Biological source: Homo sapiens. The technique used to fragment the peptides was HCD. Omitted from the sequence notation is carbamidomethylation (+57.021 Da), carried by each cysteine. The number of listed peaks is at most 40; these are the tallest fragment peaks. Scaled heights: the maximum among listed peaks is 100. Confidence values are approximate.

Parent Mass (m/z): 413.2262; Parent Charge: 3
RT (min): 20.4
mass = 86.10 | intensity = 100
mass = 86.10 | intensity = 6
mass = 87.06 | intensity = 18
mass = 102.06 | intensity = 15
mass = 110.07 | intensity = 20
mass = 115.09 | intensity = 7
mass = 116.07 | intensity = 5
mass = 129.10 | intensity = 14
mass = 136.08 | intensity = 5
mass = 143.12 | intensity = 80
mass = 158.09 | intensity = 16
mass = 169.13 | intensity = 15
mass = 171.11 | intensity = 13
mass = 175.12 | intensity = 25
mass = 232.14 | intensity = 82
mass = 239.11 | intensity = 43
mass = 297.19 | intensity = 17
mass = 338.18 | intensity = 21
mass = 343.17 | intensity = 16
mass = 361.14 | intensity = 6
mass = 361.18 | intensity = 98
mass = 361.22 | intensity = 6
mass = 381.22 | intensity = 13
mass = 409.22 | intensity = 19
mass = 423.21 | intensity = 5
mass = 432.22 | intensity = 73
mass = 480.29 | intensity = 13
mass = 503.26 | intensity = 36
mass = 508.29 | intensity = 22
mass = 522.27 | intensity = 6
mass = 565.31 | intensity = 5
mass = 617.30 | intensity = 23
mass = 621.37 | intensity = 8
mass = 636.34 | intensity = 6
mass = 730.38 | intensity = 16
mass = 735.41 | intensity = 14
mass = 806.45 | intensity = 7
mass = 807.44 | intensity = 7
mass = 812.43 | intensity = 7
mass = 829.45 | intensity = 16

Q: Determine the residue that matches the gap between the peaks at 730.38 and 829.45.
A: Between the peaks lies a gap of 99.07, matching valine (V), for which the residue mass is 99.07.

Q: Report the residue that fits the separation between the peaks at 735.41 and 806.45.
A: The interval measures 71.04 and matches alanine (A), residue mass 71.04.

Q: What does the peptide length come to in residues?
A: Its length is 12 residues.

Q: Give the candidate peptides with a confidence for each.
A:
1. GITHVLNAAEGR 99%

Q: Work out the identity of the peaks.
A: 86.10 is Imm-L/I; 361.18 is y3; 232.14 is y2; 143.12 is a2; 432.22 is y4; 239.11 is internal-TH; 503.26 is y5; 175.12 is y1; 617.30 is y6; 508.29 is b5; 338.18 is internal-THV; 110.07 is Imm-H; 409.22 is b4; 87.06 is Imm-N; 158.09 is y1-NH3; 343.17 is y3-H2O; 730.38 is y7; 829.45 is y8; 102.06 is Imm-E; 735.41 is b7; 480.29 is a5; 171.11 is b2; 621.37 is b6; 806.45 is b8; 812.43 is y8-NH3

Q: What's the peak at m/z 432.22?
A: m/z 432.22 is identified as y4, representing the last 4 residues (AEGR), charge 1+.